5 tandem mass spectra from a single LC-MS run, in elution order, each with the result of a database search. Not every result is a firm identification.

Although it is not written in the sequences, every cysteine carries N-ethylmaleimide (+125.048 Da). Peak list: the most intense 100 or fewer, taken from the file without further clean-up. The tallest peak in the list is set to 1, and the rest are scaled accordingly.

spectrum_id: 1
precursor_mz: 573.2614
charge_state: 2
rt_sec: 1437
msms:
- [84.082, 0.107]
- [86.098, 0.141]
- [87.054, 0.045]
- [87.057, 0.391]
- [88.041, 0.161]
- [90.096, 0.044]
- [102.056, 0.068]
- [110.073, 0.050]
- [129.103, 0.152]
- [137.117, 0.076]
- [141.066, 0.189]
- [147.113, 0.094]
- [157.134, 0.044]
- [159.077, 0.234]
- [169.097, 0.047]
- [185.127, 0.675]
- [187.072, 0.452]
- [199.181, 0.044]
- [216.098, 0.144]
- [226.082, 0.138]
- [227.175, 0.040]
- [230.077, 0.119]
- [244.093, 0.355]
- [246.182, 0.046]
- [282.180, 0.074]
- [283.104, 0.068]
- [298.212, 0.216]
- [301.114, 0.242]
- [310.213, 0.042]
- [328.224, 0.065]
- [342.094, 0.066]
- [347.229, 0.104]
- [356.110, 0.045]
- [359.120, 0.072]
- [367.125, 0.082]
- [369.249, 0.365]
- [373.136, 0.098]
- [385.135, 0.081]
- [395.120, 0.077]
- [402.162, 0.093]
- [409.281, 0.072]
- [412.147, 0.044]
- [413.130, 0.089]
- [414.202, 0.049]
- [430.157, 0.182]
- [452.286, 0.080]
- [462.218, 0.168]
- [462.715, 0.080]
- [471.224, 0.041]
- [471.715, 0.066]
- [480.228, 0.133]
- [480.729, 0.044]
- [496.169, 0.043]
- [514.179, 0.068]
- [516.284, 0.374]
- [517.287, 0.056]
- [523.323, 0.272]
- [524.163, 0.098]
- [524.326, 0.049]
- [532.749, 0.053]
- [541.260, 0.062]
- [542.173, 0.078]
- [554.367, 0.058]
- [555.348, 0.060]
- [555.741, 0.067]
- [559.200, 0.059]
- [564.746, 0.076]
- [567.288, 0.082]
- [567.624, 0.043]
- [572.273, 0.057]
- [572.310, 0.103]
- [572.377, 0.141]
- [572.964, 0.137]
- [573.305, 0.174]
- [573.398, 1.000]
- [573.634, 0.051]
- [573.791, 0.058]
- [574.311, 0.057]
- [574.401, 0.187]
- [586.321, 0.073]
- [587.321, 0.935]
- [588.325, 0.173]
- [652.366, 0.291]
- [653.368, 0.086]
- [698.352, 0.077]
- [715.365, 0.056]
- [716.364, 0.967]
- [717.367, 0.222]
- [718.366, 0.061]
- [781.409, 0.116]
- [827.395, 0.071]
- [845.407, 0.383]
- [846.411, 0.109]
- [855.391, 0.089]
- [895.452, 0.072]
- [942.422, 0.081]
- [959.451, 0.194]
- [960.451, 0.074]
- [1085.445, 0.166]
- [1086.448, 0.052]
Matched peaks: 86.098 -> L/I immonium | 87.057 -> N immonium | 88.041 -> D immonium | 102.056 -> E immonium | 159.077 -> a2 | 185.127 -> y1 | 187.072 -> b2 | 216.098 -> int NE-CO | 226.082 -> int NE-H2O | 230.077 -> int DN | 244.093 -> int NE | 283.104 -> b3-H2O | 298.212 -> y2 | 301.114 -> b3 | 359.120 -> int DNE | 369.249 -> y3 | 373.136 -> int NEE | 402.162 -> a4 | 412.147 -> b4-H2O | 413.130 -> b4-NH3 | 414.202 -> y7-H2O++ | 430.157 -> b4 | 452.286 -> y4-CH4SO | 471.224 -> y8-H2O++ | 471.715 -> y8-NH3++ | 480.228 -> y8++ | 480.729 -> y8++ 13C | 516.284 -> y4 | 517.287 -> y4 13C | 523.323 -> y5-CH4SO | 524.326 -> y5-CH4SO 13C | 541.260 -> precursor-CH4SO++ | 542.173 -> b5-NH3 | 559.200 -> b5 | 564.746 -> precursor-NH3++ | 587.321 -> y5 | 588.325 -> y5 13C | 652.366 -> y6-CH4SO | 653.368 -> y6-CH4SO 13C | 698.352 -> y6-H2O | 716.364 -> y6 | 717.367 -> y6 13C | 718.366 -> y6 13C2 | 781.409 -> y7-CH4SO | 827.395 -> y7-H2O | 845.407 -> y7 | 846.411 -> y7 13C | 895.452 -> y8-CH4SO | 942.422 -> y8-NH3 | 959.451 -> y8 | 960.451 -> y8 13C
Rank 1: ADNEEAM(+15.99)AIR(+10.01), probability 99%
Modified residues: oxidation on M7 and a heavy SILAC label on R10 | Calculated monoisotopic mass: 1144.5058 Da | Precursor mass error: +2.1 ppm | Order not shown by the fragments: A1-D2

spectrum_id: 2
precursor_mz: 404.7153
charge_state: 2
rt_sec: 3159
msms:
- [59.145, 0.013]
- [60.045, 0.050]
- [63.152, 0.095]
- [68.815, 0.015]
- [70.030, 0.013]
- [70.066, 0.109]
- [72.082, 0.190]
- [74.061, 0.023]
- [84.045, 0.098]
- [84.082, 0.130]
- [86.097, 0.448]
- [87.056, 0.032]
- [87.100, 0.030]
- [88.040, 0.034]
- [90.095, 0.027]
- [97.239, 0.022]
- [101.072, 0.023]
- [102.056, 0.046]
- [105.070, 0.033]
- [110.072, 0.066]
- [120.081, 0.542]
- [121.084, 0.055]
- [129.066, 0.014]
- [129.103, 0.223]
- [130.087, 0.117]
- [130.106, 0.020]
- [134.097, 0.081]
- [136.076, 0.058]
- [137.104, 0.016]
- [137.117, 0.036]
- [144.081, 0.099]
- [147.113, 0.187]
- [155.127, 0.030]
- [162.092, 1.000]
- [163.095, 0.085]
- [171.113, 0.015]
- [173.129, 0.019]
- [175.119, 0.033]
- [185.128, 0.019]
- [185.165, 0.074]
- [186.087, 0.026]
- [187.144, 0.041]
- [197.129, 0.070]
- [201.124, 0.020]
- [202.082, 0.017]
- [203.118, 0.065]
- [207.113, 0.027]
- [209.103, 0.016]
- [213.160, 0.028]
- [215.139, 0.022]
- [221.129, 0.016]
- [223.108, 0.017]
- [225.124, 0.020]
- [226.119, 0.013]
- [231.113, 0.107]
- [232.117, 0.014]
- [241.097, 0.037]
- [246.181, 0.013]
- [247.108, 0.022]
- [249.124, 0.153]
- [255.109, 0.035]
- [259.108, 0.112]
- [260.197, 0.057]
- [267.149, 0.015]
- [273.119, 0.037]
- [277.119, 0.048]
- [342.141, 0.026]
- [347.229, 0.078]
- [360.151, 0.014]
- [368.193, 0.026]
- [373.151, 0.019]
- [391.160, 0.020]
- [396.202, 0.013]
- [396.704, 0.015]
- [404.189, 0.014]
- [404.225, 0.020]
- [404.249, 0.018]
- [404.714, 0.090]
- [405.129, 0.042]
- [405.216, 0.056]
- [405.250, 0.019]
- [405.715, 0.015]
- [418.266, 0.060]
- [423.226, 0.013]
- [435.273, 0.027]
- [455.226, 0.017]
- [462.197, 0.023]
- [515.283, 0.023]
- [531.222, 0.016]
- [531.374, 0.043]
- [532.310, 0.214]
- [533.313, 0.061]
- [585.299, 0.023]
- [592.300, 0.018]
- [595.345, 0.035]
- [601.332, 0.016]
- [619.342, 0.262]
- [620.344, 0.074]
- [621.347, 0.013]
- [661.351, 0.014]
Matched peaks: 60.045 -> S immonium | 84.082 -> K-NH3 immonium | 86.097 -> L/I immonium | 87.056 -> N immonium | 87.100 -> L/I immonium 13C | 120.081 -> F immonium | 121.084 -> F immonium 13C | 129.103 -> y1-H2O | 130.087 -> y1-NH3 | 130.106 -> y1-H2O 13C | 147.113 -> y1 | 162.092 -> a1 | 163.095 -> a1 13C | 186.087 -> int NA | 201.124 -> y4-NH3++ | 202.082 -> int SN | 249.124 -> a2 | 255.109 -> int SNA-H2O | 259.108 -> b2-H2O | 260.197 -> y2 | 273.119 -> int SNA | 277.119 -> b2 | 347.229 -> y3 | 360.151 -> int SNAS | 373.151 -> b3-H2O | 391.160 -> b3 | 396.202 -> precursor-NH3++ | 404.714 -> precursor++ | 405.216 -> precursor++ 13C | 405.715 -> precursor++ 13C2 | 418.266 -> y4 | 462.197 -> b4 | 515.283 -> y5-NH3 | 531.222 -> b5-H2O | 532.310 -> y5 | 533.313 -> y5 13C | 601.332 -> y6-H2O | 619.342 -> y6 | 620.344 -> y6 13C | 621.347 -> y6 13C2
Rank 1: (+42.01)-FSNASLK, probability 85%
Modified residues: acetylation on the N-terminus | Calculated monoisotopic mass: 807.4127 Da | Precursor mass error: +4.2 ppm | Order not shown by the fragments: none

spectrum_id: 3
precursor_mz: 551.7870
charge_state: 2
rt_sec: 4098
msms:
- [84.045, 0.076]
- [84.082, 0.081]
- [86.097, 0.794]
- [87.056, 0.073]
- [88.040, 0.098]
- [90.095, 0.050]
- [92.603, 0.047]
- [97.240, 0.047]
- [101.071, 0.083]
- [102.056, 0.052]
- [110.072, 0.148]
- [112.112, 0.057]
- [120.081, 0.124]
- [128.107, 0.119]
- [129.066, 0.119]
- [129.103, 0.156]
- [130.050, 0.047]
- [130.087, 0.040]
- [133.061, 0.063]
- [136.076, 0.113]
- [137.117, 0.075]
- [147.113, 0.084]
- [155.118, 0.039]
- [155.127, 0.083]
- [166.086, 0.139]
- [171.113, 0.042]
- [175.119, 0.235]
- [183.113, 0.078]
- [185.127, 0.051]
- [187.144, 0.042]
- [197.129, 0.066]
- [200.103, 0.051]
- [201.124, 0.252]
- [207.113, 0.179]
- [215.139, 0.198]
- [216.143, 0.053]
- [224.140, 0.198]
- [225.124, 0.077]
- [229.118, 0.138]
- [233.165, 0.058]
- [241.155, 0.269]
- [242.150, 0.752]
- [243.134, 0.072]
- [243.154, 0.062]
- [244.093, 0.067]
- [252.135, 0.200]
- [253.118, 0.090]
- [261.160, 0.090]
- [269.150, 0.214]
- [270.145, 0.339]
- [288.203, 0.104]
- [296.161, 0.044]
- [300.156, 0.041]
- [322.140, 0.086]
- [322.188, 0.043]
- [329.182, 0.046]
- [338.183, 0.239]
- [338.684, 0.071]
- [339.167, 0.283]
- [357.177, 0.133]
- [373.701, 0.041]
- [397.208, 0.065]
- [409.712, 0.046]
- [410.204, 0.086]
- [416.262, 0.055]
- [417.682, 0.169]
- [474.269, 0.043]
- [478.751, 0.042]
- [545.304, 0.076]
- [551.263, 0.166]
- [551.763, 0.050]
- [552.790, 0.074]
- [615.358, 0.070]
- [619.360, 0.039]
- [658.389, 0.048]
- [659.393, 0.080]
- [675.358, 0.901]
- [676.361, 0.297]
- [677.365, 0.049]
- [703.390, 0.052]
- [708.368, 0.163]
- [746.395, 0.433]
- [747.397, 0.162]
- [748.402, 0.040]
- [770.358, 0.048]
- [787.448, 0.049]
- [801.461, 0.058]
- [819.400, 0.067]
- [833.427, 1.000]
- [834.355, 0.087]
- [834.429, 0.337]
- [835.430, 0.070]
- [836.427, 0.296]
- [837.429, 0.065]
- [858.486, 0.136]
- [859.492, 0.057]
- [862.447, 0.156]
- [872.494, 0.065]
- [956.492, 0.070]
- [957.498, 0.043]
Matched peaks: 84.045 -> Q-NH3 immonium | 86.097 -> L/I immonium | 87.056 -> N immonium | 101.071 -> Q immonium | 120.081 -> F immonium | 129.066 -> a1 | 175.119 -> y1 | 183.113 -> int LS-H2O | 201.124 -> int LS | 242.150 -> a2 | 243.154 -> a2 13C | 252.135 -> b2-H2O | 253.118 -> b2-NH3 | 270.145 -> b2 | 322.188 -> y2 | 329.182 -> a3 | 338.183 -> y5++ | 338.684 -> y5++ 13C | 339.167 -> b3-H2O | 357.177 -> b3 | 373.701 -> y6++ | 410.204 -> b4-H2O | 675.358 -> y5 | 676.361 -> y5 13C | 677.365 -> y5 13C2 | 746.395 -> y6 | 747.397 -> y6 13C | 748.402 -> y6 13C2 | 833.427 -> y7 | 834.429 -> y7 13C | 835.430 -> y7 13C2
Rank 1: (+42.01)-NLSAPQQFR, probability 55%

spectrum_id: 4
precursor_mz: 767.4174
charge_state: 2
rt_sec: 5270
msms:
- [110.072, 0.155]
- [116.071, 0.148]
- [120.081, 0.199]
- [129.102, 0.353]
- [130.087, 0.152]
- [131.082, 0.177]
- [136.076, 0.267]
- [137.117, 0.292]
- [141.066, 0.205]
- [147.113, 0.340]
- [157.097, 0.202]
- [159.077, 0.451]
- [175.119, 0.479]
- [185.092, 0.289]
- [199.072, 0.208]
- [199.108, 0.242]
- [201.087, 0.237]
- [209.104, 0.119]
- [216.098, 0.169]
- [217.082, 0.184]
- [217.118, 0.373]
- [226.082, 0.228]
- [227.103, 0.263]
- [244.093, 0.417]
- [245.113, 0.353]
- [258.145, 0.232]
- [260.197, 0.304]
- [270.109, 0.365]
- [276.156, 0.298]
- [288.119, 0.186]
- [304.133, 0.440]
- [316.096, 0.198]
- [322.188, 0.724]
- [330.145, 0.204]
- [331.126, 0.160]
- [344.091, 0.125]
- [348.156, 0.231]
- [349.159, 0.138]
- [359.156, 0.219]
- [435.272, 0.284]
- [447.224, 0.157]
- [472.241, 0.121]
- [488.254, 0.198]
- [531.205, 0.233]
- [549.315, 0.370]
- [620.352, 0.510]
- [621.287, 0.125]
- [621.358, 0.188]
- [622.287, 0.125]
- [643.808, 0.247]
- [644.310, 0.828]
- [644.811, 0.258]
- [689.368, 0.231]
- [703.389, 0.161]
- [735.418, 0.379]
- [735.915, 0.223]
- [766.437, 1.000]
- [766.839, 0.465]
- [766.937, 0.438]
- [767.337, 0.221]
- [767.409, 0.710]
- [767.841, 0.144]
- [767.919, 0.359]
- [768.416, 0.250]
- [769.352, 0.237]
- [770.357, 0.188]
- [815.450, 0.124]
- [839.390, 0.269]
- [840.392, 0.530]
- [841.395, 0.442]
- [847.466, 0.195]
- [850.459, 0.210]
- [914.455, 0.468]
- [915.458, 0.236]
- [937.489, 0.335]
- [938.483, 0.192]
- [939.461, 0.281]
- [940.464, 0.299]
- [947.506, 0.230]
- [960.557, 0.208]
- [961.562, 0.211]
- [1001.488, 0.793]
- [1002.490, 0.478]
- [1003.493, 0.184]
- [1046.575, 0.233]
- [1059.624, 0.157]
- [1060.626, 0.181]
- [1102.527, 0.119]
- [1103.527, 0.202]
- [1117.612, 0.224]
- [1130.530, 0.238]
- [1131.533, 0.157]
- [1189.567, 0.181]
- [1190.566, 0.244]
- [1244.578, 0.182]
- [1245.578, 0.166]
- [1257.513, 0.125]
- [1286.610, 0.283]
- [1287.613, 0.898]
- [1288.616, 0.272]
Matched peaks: 129.102 -> a2 | 130.087 -> y1-NH3 | 147.113 -> y1 | 157.097 -> b2 | 260.197 -> y2 | 304.133 -> b3 | 472.241 -> y4-H2O | 488.254 -> b5 | 689.368 -> y12++ | 735.418 -> precursor-CH4SO++ | 735.915 -> precursor-CH4SO++ 13C | 767.409 -> precursor++ | 947.506 -> y8 | 1046.575 -> y9 | 1117.612 -> y10
Rank 1: GVM(+15.99)LAVETVKDN(+0.98)LK, probability 70%

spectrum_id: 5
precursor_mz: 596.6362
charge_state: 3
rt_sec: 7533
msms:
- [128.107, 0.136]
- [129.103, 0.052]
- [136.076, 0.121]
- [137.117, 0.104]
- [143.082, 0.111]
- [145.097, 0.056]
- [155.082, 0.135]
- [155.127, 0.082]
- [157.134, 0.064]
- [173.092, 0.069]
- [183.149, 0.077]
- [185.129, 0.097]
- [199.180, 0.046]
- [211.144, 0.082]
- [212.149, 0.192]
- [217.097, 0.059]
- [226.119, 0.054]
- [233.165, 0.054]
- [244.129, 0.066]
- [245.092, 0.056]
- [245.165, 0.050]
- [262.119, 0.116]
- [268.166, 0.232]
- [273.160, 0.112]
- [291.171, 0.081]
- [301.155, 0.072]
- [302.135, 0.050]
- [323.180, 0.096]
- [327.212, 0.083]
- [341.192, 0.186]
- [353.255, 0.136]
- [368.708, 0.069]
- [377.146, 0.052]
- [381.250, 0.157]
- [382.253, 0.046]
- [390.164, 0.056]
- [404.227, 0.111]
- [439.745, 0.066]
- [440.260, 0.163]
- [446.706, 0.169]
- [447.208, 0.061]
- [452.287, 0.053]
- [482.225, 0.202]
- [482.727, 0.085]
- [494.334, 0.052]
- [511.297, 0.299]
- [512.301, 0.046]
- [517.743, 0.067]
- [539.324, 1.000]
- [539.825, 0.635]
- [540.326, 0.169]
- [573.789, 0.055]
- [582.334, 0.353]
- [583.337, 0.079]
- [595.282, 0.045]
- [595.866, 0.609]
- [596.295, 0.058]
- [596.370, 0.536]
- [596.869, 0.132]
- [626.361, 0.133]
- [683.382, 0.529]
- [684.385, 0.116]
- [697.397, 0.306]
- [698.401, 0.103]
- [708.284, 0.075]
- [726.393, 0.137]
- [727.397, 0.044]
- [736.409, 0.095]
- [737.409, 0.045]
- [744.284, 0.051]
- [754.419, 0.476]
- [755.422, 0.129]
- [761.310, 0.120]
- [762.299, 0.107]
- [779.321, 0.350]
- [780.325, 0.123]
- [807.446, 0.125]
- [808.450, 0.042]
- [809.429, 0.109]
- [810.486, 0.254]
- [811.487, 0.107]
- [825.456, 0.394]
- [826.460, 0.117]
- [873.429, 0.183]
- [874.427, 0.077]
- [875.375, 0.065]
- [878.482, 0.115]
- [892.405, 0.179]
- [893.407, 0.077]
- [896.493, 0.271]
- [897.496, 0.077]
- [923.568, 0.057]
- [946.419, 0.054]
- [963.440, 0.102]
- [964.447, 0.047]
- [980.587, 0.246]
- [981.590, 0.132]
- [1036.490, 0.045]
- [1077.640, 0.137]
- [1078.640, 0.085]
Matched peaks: 137.117 -> y1-H2O | 143.082 -> int AA | 145.097 -> int AT-CO | 155.082 -> int AT-H2O | 155.127 -> y1 | 157.134 -> int AL-CO | 173.092 -> int AT | 185.129 -> int AL | 212.149 -> y2 | 226.119 -> int AAT-H2O | 244.129 -> int AAT | 245.092 -> b2-NH3 | 262.119 -> b2 | 302.135 -> int TEA | 323.180 -> y3-H2O | 341.192 -> y3 | 368.708 -> y8-H2O++ | 377.146 -> b3 | 404.227 -> y9-H2O++ | 439.745 -> y10-H2O++ | 440.260 -> y4 | 511.297 -> y5 | 512.301 -> y5 13C | 582.334 -> y6 | 583.337 -> y6 13C | 683.382 -> y7 | 684.385 -> y7 13C | 708.284 -> b6 | 736.409 -> y8-H2O | 737.409 -> y8-H2O 13C | 754.419 -> y8 | 755.422 -> y8 13C | 761.310 -> b7-H2O | 762.299 -> b7-NH3 | 779.321 -> b7 | 780.325 -> b7 13C | 807.446 -> y9-H2O | 808.450 -> y9-H2O 13C | 825.456 -> y9 | 826.460 -> y9 13C | 875.375 -> b8-NH3 | 878.482 -> y10-H2O | 892.405 -> b8 | 893.407 -> b8 13C | 896.493 -> y10 | 897.496 -> y10 13C | 946.419 -> b9-NH3 | 963.440 -> b9 | 964.447 -> b9 13C
Rank 1: FNDTTEALAAATAAVEGK(+8.01), probability 99%
Modified residues: a heavy SILAC label on K18 | Calculated monoisotopic mass: 1786.8829 Da | Precursor mass error: +2.2 ppm | Order not shown by the fragments: F1-N2, T4-E6

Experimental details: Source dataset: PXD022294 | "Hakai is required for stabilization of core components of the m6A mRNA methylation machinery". The origin of the sample is Drosophila melanogaster. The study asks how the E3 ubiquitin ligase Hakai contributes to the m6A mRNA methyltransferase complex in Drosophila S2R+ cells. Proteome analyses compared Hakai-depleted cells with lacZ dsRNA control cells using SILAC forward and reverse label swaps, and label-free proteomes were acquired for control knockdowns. Experimental condition: strain: S2R+; material: cells; silac mix: Hakai knockdown (heavy) vs lacZ control knockdown (light), forward. The sample was digested using trypsin. The mass spectrometer used was Q Exactive Plus, with HCD as the fragmentation method.